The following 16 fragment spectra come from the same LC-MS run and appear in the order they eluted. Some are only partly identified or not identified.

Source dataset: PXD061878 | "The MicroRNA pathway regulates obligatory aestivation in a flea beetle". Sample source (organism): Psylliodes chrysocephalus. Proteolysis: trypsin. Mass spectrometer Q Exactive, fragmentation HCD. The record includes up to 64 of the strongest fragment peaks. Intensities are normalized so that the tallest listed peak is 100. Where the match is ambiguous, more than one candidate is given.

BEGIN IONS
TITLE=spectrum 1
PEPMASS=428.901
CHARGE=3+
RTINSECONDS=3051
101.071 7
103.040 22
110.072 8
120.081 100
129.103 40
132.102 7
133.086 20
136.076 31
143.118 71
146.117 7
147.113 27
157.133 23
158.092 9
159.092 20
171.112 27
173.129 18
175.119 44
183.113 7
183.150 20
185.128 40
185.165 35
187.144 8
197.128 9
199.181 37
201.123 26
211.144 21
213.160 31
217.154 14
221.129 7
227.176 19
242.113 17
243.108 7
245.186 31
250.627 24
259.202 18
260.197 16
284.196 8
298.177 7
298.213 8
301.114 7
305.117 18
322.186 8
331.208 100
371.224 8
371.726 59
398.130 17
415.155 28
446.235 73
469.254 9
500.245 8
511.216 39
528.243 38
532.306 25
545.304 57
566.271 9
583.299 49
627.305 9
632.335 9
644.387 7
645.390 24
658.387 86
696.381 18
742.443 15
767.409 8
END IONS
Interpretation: N(+0.98)GQNIVLVDGVR
How sure: probable, 90%
Lower-ranked matches: NGQ(+0.98)NIVLVDGVR (outside chance, 5%)
The fragments leave the site open.
Fragment ions for the first candidate: 101.071 is imm(Q) | 158.092 is y1-NH3 | 175.119 is y1 | 301.114 is b3 | 331.208 is y3 | 398.130 is b4-NH3 | 415.155 is b4 | 446.235 is y4 | 500.245 is a5 | 511.216 is b5-NH3 | 528.243 is b5 | 545.304 is y5 | 627.305 is b6 | 658.387 is y6

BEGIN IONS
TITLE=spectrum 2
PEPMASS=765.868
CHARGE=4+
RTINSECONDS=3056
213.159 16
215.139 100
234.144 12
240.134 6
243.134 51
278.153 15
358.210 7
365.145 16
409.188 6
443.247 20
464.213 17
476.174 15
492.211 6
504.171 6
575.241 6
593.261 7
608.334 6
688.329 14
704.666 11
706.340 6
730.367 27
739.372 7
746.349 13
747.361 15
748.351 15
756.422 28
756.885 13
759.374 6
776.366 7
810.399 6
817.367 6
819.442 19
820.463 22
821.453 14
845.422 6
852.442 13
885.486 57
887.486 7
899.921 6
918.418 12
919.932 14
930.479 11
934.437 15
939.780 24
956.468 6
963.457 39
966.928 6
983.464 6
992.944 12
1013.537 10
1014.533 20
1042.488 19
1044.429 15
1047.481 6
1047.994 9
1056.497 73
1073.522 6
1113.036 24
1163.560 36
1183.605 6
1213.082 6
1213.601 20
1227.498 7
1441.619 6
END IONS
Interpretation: LEGN(+0.98)GYVTIWSSDQNKDHEPPSNLVMK isolated at M+1
How sure: probable, 90%
Lower-ranked matches: nothing close
Fragment ions: 213.159 is internal-LV | 215.139 is a2 | 243.134 is b2 | 278.153 is y2 | 443.247 is y8 2+ | 476.174 is internal-WSSD | 704.666 is y18 3+ | 810.399 is y14-NH3 2+ | 817.367 is b8-H2O | 885.486 is y8 | 919.932 is y16 2+ | 939.780 is y25 3+ | 963.457 is y17 2+ | 1014.533 is y9 | 1047.481 is y18-H2O 2+ | 1056.497 is y18 2+ | 1113.036 is y19 2+ | 1163.560 is y20 2+ | 1213.082 is y21 2+

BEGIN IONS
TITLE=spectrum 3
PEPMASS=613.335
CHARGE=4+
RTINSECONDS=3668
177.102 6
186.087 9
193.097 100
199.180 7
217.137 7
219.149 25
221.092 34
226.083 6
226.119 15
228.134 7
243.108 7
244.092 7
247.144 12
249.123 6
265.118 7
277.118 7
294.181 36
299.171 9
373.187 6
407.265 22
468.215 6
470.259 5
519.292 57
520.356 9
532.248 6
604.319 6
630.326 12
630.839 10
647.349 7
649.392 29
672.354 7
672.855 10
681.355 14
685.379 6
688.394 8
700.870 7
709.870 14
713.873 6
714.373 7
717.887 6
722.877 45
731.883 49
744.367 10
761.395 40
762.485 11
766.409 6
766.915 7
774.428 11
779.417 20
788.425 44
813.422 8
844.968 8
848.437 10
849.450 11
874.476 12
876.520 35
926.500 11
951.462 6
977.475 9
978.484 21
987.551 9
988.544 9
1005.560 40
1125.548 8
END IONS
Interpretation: KPFANVNRWFTTLINQPQFK isolated at M+1
How sure: probable, 90%
Lower-ranked matches: nothing close
Fragment ions: 294.181 is y2 | 373.187 is internal-PQF | 519.292 is y4 | 630.326 is y5-NH3 | 630.839 is b10 2+ | 647.349 is y5 | 672.354 is b11-H2O 2+ | 672.855 is b11-H2O 2+ M+1 | 681.355 is b11 2+ | 722.877 is b12-H2O 2+ | 731.883 is b12 2+ | 744.367 is y6-NH3 | 761.395 is y6 | 779.417 is b13-H2O 2+ | 788.425 is b13 2+ | 844.968 is b14 2+ | 874.476 is y7 | 987.551 is y8

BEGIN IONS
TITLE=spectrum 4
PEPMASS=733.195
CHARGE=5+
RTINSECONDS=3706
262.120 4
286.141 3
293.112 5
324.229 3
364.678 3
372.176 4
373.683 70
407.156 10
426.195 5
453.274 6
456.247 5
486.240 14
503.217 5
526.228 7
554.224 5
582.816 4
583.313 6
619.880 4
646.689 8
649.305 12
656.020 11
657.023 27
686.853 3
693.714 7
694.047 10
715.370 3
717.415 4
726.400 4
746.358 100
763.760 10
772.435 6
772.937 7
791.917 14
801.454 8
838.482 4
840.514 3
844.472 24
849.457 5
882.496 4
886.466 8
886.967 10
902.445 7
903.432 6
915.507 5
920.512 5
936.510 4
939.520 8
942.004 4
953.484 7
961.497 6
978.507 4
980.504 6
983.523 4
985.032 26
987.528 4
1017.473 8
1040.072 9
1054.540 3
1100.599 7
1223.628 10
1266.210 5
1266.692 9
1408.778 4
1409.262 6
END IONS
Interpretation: ITKEEWVTLKPTTPFGHLPILEIDGVPYSHSR isolated at M+1
How sure: probable, 90%
Lower-ranked matches: nothing close
Fragment ions: 286.141 is internal-IDG | 324.229 is internal-LPI | 364.678 is y6-H2O 2+ | 373.683 is y6 2+ | 453.274 is internal-PILE | 486.240 is y4 | 583.313 is b5-H2O | 649.305 is y5 | 656.020 is b17 3+ | 686.853 is y12 2+ | 693.714 is b18 3+ | 694.047 is b18 3+ M+1 | 746.358 is y6 | 763.760 is b20 3+ | 791.917 is y14 2+ | 801.454 is b21 3+ | 844.472 is b22 3+ | 886.466 is b7 | 902.445 is y8 | 920.512 is b24 3+ | 939.520 is b25 3+ | 983.523 is b17 2+ | 987.528 is b8 | 1017.473 is y9 | 1040.072 is b18 2+ | 1100.599 is b9 | 1266.210 is b22 2+ | 1408.778 is b25 2+

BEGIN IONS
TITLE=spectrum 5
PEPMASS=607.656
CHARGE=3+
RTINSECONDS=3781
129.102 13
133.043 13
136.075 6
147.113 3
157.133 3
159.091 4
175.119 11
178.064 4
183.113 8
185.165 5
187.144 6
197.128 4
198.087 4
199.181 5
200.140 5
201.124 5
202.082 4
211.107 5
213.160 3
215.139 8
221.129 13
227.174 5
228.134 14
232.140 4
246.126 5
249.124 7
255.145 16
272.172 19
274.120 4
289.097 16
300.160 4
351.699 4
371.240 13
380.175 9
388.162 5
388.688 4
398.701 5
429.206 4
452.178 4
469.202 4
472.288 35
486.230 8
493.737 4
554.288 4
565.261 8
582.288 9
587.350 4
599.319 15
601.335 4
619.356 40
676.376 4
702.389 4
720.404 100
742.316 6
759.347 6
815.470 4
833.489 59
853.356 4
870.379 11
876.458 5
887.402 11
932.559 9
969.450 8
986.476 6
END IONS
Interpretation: LNNSGLC(+57.02)QVITFTVPR isolated at M+2
How sure: secure, 99%
Lower-ranked matches: nothing close
Fragment ions: 133.043 is imm(C(cam)) | 175.119 is y1 | 183.113 is internal-TV-H2O | 185.165 is internal-VI-CO | 187.144 is internal-IT-CO | 197.128 is internal-VP | 200.140 is a2 | 201.124 is internal-TV | 202.082 is internal-NS | 211.107 is b2-NH3 | 213.160 is internal-VI | 215.139 is internal-IT | 221.129 is internal-TF-CO | 228.134 is b2 | 246.126 is internal-LC(+57.02)-CO | 249.124 is internal-TF | 255.145 is y2-NH3 | 272.172 is y2 | 274.120 is internal-LC(+57.02) | 289.097 is internal-C(+57.02)Q | 351.699 is y6-H2O 2+ | 371.240 is y3 | 388.162 is internal-C(+57.02)QV | 429.206 is b4 | 469.202 is b5-NH3 | 472.288 is y4 | 486.230 is b5 | 582.288 is b6-NH3 | 599.319 is b6 | 619.356 is y5 | 702.389 is y6-H2O | 720.404 is y6 | 742.316 is b7-NH3 | 759.347 is b7 | 815.470 is y7-H2O | 833.489 is y7 | 870.379 is b8-NH3 | 887.402 is b8 | 932.559 is y8 | 969.450 is b9-NH3 | 986.476 is b9

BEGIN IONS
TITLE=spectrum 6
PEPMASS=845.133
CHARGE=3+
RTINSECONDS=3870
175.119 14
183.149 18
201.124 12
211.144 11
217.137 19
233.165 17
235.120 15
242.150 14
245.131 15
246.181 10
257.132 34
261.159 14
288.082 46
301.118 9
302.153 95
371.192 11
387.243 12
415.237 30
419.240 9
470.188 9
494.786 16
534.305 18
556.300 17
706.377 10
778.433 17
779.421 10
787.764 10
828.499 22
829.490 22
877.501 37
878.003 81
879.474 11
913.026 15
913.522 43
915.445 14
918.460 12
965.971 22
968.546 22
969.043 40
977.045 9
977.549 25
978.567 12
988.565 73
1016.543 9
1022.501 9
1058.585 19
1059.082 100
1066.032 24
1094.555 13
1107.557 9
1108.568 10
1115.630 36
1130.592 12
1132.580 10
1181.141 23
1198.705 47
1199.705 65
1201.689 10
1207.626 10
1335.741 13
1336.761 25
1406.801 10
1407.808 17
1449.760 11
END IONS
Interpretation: AVMLYQ(+0.98)APHLAHPLPIMLPVYR isolated at M+2
How sure: favoured, 75%
Lower-ranked matches: AVMLYQAPHLAHPLPIMLPVYR isolated at M+3 (outside chance, 15%)
A deamidated peptide is hard to tell from a heavier isotope of the unmodified one.
Fragment ions for the first candidate: 175.119 is y1 | 183.149 is internal-PL-CO | 211.144 is internal-PL | 217.137 is internal-ML-CO | 235.120 is internal-PH | 245.131 is internal-ML | 302.153 is b3 | 387.243 is a4 | 415.237 is b4 | 419.240 is y3-H2O | 494.786 is y8 2+ | 534.305 is y4 | 556.300 is internal-PHLAH | 778.433 is y6 | 787.764 is y20 3+ | 877.501 is y15 2+ | 878.003 is y15 2+ M+1 | 913.026 is y16 2+ | 913.522 is y16 2+ M+1 | 969.043 is y17-NH3 2+ | 977.549 is y17 2+ | 988.565 is y8 | 1059.082 is y18 2+ | 1107.557 is b10-H2O | 1108.568 is b10-NH3 | 1115.630 is y19 2+ | 1181.141 is y20 2+ | 1198.705 is y10 | 1199.705 is y10 M+1 | 1335.741 is y11 | 1406.801 is y12 | 1407.808 is y12 M+1

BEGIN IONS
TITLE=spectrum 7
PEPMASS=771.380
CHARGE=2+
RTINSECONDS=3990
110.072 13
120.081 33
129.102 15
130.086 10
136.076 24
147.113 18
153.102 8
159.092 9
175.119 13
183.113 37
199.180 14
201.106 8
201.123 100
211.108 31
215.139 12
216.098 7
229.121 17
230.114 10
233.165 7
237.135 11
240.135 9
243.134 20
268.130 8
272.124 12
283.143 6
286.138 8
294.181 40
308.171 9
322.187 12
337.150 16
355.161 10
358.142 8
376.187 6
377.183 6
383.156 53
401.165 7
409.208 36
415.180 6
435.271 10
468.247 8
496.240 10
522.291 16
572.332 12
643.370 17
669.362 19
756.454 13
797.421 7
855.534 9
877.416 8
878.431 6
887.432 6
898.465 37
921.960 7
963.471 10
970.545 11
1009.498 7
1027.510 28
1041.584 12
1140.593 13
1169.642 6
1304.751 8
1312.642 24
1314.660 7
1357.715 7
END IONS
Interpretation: EVGDLETQFIDFK isolated at M+1
How sure: secure, 99%
Lower-ranked matches: nothing close
Fragment ions: 120.081 is imm(F) | 129.102 is y1-H2O | 130.086 is y1-NH3 | 147.113 is y1 | 201.123 is a2 | 211.108 is b2-H2O | 215.139 is internal-LE-CO | 229.121 is b2 | 230.114 is internal-TQ | 243.134 is internal-LE | 268.130 is b3-H2O | 272.124 is internal-VGD | 286.138 is b3 | 294.181 is y2 | 376.187 is internal-FID | 377.183 is internal-TQF | 383.156 is b4-H2O | 401.165 is b4 | 409.208 is y3 | 415.180 is internal-GDLE | 496.240 is b5-H2O | 522.291 is y4 | 669.362 is y5 | 797.421 is y6 | 898.465 is y7 | 1009.498 is y8-H2O | 1027.510 is y8 | 1140.593 is y9 | 1312.642 is y11

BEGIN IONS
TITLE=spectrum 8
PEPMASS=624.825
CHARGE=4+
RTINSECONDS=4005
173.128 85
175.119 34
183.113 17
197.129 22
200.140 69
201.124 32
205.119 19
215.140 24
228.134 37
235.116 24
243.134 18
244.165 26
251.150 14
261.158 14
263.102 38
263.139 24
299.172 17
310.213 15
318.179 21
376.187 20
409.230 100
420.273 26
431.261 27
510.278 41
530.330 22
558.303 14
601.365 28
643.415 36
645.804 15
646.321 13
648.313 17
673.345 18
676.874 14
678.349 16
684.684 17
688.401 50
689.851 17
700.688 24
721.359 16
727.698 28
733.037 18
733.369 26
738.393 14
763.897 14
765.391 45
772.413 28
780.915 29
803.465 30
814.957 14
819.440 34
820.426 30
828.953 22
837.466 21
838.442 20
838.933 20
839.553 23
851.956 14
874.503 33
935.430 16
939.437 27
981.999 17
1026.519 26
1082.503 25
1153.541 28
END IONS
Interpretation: NLAPHLDFIALHAFDFYTPHR isolated at M+1
How sure: probable, 90%
Lower-ranked matches: nothing close
Fragment ions: 175.119 is y1 | 200.140 is a2 | 205.119 is y3 2+ | 228.134 is b2 | 299.172 is b3 | 376.187 is internal-LDF | 409.230 is y3 | 510.278 is y4 | 645.804 is y10 2+ | 673.345 is y5 | 700.688 is y17 3+ | 733.037 is y18 3+ | 733.369 is y18 3+ M+1 | 772.413 is b14-NH3 2+ | 780.915 is b14 2+ | 838.442 is b15 2+ | 935.430 is y7 | 981.999 is y16 2+ | 1082.503 is y8 | 1153.541 is y9

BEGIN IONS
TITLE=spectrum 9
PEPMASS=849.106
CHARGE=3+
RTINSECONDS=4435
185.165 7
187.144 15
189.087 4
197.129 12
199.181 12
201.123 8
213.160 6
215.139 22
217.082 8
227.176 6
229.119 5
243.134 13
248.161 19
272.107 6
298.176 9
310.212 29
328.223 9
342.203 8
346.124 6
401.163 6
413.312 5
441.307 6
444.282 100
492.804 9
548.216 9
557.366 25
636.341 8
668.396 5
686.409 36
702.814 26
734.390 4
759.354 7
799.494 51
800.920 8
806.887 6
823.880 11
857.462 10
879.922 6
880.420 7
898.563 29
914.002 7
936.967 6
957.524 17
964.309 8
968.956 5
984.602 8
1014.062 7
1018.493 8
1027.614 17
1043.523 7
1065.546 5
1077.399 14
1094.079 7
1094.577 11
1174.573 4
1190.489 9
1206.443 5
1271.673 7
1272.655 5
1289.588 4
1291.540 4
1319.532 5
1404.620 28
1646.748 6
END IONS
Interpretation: ITIIEDKDDMDDLEVLEIPVTK isolated at M+1
How sure: secure, 99%
Lower-ranked matches: nothing close
Fragment ions: 185.165 is internal-VL-CO | 187.144 is a2 | 197.129 is b2-H2O | 199.181 is internal-II-CO | 201.123 is internal-VT | 213.160 is internal-VL | 215.139 is b2 | 227.176 is internal-II | 229.119 is internal-DL | 243.134 is internal-IE | 248.161 is y2 | 298.176 is internal-PVT | 310.212 is b3-H2O | 328.223 is b3 | 342.203 is internal-LEV | 413.312 is a4 | 441.307 is b4 | 444.282 is y4 | 557.366 is y5 | 668.396 is y6-H2O | 686.409 is y6 | 702.814 is b12 2+ | 759.354 is b13 2+ | 799.494 is y7 | 823.880 is b14 2+ | 898.563 is y8 | 1027.614 is y9 | 1043.523 is b9 | 1174.573 is b10 | 1272.655 is parent 2+ | 1289.588 is b11 | 1404.620 is b12 | 1646.748 is b14

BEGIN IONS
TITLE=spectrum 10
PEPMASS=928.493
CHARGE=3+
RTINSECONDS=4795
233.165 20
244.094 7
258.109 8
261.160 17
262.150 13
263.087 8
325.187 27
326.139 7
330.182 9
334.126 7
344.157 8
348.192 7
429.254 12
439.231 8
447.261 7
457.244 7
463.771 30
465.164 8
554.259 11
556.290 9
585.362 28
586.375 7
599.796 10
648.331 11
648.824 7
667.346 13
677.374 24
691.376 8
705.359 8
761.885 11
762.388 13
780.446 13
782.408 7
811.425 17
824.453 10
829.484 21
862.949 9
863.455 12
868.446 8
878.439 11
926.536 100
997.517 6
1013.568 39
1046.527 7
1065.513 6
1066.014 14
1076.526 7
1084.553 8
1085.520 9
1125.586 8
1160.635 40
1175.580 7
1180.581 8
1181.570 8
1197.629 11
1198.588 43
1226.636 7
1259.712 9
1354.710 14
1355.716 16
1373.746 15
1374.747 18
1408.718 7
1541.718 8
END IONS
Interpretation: IFSVIGNHESNPLNVFSPPFPDIIK isolated at M+2
How sure: secure, 99%
Lower-ranked matches: nothing close
Fragment ions: 233.165 is a2 | 261.160 is b2 | 325.187 is internal-NPL | 330.182 is b3-H2O | 348.192 is b3 | 429.254 is b4-H2O | 439.231 is internal-NPLN | 447.261 is b4 | 463.771 is y8 2+ | 554.259 is internal-PPFPD | 585.362 is y5 | 599.796 is b11 2+ | 648.331 is b12 2+ | 667.346 is internal-PPFPDI | 761.885 is b14 2+ | 762.388 is b14 2+ M+1 | 811.425 is b15 2+ | 829.484 is y7 | 926.536 is y8 | 997.517 is b9 | 1013.568 is y9 | 1084.553 is b10 | 1160.635 is y10 | 1180.581 is b11-H2O | 1181.570 is b11-NH3 | 1198.588 is b11 | 1259.712 is y11 | 1373.746 is y12 | 1374.747 is y12 M+1 | 1408.718 is b13

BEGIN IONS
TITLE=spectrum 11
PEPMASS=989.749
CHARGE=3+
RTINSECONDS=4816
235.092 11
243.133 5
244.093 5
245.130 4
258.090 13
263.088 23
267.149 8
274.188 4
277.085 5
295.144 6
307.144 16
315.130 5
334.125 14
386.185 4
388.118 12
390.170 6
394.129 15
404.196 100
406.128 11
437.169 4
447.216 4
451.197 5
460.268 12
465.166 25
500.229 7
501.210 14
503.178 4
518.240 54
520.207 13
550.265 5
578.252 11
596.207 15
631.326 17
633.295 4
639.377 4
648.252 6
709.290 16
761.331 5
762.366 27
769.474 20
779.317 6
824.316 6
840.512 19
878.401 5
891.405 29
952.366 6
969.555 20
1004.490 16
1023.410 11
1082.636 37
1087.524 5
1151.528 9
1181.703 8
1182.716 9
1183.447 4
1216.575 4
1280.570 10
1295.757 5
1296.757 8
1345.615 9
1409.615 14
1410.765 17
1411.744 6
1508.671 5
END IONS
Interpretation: MMMAMIDQAC(+57.02)SSTVEEM(+15.99)LEMLNPC(+57.02)K isolated at M+1
How sure: secure, 99%
Lower-ranked matches: nothing close
Fragment ions: 235.092 is a2 | 243.133 is internal-LE | 244.093 is internal-DQ | 245.130 is internal-MI | 258.090 is internal-PC(+57.02) | 263.088 is b2 | 277.085 is internal-EM(+15.99) | 307.144 is y2 | 315.130 is internal-DQA | 334.125 is internal-MMA | 386.185 is y3-H2O | 388.118 is internal-EEM(+15.99)-H2O | 390.170 is internal-EM(+15.99)L | 394.129 is b3 | 404.196 is y3 | 406.128 is internal-EEM(+15.99) | 437.169 is a4 | 465.166 is b4 | 500.229 is y4-H2O | 501.210 is y4-NH3 | 518.240 is y4 | 596.207 is b5 | 631.326 is y5 | 709.290 is b6 | 762.366 is y6 | 824.316 is b7 | 891.405 is y7 | 1004.490 is y8 | 1023.410 is b9 | 1087.524 is y9-CH4SO | 1151.528 is y9 | 1183.447 is b10 | 1216.575 is y10-CH4SO | 1280.570 is y10 | 1345.615 is y11-CH4SO | 1409.615 is y11 | 1508.671 is y12

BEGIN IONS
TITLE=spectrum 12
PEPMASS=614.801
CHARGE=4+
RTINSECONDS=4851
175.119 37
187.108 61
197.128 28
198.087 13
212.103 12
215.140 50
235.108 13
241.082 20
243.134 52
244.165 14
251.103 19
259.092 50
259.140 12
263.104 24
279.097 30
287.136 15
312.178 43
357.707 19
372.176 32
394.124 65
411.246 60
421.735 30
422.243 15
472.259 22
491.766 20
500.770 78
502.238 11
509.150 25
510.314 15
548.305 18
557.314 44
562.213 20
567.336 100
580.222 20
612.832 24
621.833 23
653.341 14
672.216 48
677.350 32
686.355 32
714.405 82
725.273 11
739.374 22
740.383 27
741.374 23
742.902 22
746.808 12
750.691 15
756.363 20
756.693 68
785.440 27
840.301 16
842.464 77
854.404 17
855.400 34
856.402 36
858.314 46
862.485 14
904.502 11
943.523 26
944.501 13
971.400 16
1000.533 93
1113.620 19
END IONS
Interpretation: SVYDDYDILEEIGTGAFGVVHR isolated at M+1
How sure: secure, 99%
Lower-ranked matches: nothing close
Fragment ions: 175.119 is y1 | 187.108 is b2 | 215.140 is internal-LE-CO | 241.082 is internal-EE-H2O | 243.134 is internal-LE | 251.103 is internal-YD-CO | 259.092 is internal-EE | 279.097 is internal-YD | 287.136 is internal-GTGA | 312.178 is y2 | 357.707 is y6 2+ | 372.176 is internal-LEE | 394.124 is internal-YDD | 411.246 is y3 | 421.735 is y8 2+ | 472.259 is y9 2+ | 491.766 is y10-H2O 2+ | 500.770 is y10 2+ | 509.150 is internal-DDYD | 510.314 is y4 | 548.305 is y11-H2O 2+ | 557.314 is y11 2+ | 562.213 is b5-H2O | 567.336 is y5 | 580.222 is b5 | 612.832 is y12-H2O 2+ | 621.833 is y12 2+ | 677.350 is y13-H2O 2+ | 686.355 is y13 2+ | 714.405 is y6 | 725.273 is b6-H2O | 742.902 is y14 2+ | 785.440 is y7 | 840.301 is b7-H2O | 842.464 is y8 | 858.314 is b7 | 971.400 is b8 | 1000.533 is y10 | 1113.620 is y11

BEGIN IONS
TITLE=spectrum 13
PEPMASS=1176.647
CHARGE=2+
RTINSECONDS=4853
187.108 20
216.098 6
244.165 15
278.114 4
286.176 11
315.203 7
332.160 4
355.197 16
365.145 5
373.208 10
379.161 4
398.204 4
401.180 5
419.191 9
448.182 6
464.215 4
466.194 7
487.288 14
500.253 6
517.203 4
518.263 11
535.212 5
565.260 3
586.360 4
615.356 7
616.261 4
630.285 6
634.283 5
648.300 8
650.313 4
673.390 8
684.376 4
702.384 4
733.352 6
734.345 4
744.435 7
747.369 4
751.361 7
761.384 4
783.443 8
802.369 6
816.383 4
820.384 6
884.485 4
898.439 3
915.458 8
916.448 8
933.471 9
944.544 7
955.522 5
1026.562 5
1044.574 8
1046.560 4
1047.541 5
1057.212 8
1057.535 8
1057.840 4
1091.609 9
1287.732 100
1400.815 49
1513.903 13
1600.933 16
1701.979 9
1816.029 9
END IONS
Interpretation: SVVSYNTSILPVFSLASVTAAPK isolated at M+1
How sure: secure, 99%
Lower-ranked matches: nothing close
Fragment ions: 187.108 is b2 | 216.098 is internal-NT | 244.165 is y2 | 278.114 is internal-YN | 286.176 is b3 | 315.203 is y3 | 355.197 is b4-H2O | 365.145 is internal-SYN | 373.208 is b4 | 379.161 is internal-YNT | 464.215 is internal-VSYN | 466.194 is internal-SYNT | 487.288 is y5 | 518.263 is b5-H2O | 586.360 is y6 | 650.313 is b6 | 673.390 is y7 | 733.352 is b7-H2O | 751.361 is b7 | 820.384 is b8-H2O | 933.471 is b9-H2O | 944.544 is y10 | 1046.560 is b10-H2O | 1047.541 is b10-NH3 | 1091.609 is y11 | 1287.732 is y13 | 1400.815 is y14 | 1513.903 is y15 | 1600.933 is y16 | 1701.979 is y17 | 1816.029 is y18

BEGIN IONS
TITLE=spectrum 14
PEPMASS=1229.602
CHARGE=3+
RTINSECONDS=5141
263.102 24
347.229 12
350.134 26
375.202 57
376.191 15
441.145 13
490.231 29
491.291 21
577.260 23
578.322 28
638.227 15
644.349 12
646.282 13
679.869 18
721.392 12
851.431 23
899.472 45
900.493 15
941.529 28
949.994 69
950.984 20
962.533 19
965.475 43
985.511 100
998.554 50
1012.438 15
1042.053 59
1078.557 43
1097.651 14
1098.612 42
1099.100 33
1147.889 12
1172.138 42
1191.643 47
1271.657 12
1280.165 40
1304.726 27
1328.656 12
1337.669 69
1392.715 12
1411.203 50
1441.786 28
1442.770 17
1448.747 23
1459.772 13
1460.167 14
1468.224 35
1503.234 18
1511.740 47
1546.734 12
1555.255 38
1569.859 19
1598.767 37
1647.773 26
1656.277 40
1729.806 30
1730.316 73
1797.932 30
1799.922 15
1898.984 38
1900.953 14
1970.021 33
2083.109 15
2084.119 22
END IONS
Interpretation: NIFDSSSNFDTDFLLATGGNGAHLLLNC(+57.02)LSGSSLK isolated at M+1
How sure: secure, 99%
Lower-ranked matches: nothing close
Fragment ions: 263.102 is internal-FD | 347.229 is y3 | 350.134 is internal-FDS | 375.202 is b3 | 490.231 is b4 | 491.291 is y5 | 577.260 is b5 | 578.322 is y6 | 644.349 is y12-NH3 2+ | 646.282 is b6-H2O | 721.392 is y13 2+ | 851.431 is y8 | 899.472 is y18 2+ | 949.994 is y19 2+ | 965.475 is y9 | 985.511 is y20 2+ | 1012.438 is b9 | 1042.053 is y21 2+ | 1078.557 is y10 | 1098.612 is y22 2+ | 1172.138 is y23 2+ | 1191.643 is y11 | 1271.657 is y25-NH3 2+ | 1280.165 is y25 2+ | 1304.726 is y12 | 1328.656 is y26-H2O 2+ | 1337.669 is y26 2+ | 1411.203 is y27 2+ | 1441.786 is y13 | 1468.224 is y28 2+ | 1503.234 is y29-NH3 2+ | 1511.740 is y29 2+ | 1546.734 is y30-NH3 2+ | 1555.255 is y30 2+ | 1569.859 is y15 | 1598.767 is y31 2+ | 1647.773 is y32-NH3 2+ | 1656.277 is y32 2+ | 1729.806 is y33 2+ | 1730.316 is y33 2+ M+1 | 1797.932 is y18 | 1898.984 is y19 | 1970.021 is y20 | 2083.109 is y21 | 2084.119 is y21 M+1

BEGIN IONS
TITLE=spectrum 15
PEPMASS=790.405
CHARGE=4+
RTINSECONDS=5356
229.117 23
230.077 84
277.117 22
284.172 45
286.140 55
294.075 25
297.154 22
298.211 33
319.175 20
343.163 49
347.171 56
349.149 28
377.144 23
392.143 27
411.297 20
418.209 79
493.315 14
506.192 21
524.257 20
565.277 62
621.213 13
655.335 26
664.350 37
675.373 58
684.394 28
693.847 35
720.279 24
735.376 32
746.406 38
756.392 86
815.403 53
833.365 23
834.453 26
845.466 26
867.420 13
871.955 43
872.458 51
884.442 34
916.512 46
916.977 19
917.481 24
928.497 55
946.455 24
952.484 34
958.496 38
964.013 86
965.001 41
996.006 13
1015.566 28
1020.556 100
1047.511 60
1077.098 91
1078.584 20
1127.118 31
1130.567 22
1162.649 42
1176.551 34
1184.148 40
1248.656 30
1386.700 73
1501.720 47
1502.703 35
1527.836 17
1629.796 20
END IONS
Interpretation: GDLGGDFEDVILALLKDPLEYQTEELHK isolated at M+1
How sure: secure, 99%
Lower-ranked matches: nothing close
Fragment ions: 229.117 is internal-DL | 230.077 is internal-GGD | 277.117 is internal-FE | 284.172 is y2 | 286.140 is b3 | 298.211 is internal-ILA | 319.175 is y5-H2O 2+ | 343.163 is b4 | 377.144 is internal-GGDF | 392.143 is internal-DFE | 411.297 is internal-ILAL | 524.257 is y8 2+ | 655.335 is y5 | 693.847 is y11 2+ | 756.392 is y6 | 815.403 is y13 2+ | 867.420 is y7-NH3 | 871.955 is y14 2+ | 872.458 is y14 2+ M+1 | 884.442 is y7 | 928.497 is y15 2+ | 964.013 is y16 2+ | 1020.556 is y17 2+ | 1047.511 is y8 | 1077.098 is y18 2+ | 1176.551 is y9 | 1184.148 is y20 2+ | 1248.656 is y21 2+ | 1386.700 is y11 | 1501.720 is y12 | 1629.796 is y13

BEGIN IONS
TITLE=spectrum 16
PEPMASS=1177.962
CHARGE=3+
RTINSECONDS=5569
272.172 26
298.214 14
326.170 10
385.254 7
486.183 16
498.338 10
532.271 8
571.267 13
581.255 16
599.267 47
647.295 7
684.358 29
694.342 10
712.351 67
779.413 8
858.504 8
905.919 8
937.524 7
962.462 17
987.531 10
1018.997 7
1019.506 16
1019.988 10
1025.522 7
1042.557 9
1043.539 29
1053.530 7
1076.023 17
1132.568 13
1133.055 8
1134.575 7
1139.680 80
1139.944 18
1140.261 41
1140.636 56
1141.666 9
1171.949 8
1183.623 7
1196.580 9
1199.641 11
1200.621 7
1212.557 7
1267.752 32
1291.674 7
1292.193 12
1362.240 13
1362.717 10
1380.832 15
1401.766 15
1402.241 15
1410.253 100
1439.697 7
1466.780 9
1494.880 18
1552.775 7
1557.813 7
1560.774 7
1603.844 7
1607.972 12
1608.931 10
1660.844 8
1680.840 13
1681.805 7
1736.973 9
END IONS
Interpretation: LPN(+0.98)GSELPPLFNFTEHELNIQPALNFVLLPR isolated at M+1
How sure: probable, 90%
Lower-ranked matches: nothing close
Fragment ions: 272.172 is y2 | 326.170 is b3 | 385.254 is y3 | 486.183 is internal-PN(+0.98)GSE | 498.338 is y4 | 571.267 is a6 | 581.255 is b6-H2O | 599.267 is b6 | 684.358 is a7 | 694.342 is b7-H2O | 712.351 is b7 | 858.504 is y7 | 937.524 is y16 2+ | 962.462 is b17 2+ | 1018.997 is b18 2+ | 1019.506 is b18 2+ M+1 | 1076.023 is b19 2+ | 1132.568 is b20 2+ | 1139.680 is y10 | 1171.949 is parent-NH3 3+ | 1196.580 is b21 2+ | 1267.752 is y11 | 1380.832 is y12 | 1401.766 is y24-NH3 2+ | 1410.253 is y24 2+ | 1466.780 is y25 2+ | 1494.880 is y13 | 1607.972 is y14 | 1660.844 is y29 2+ | 1736.973 is y15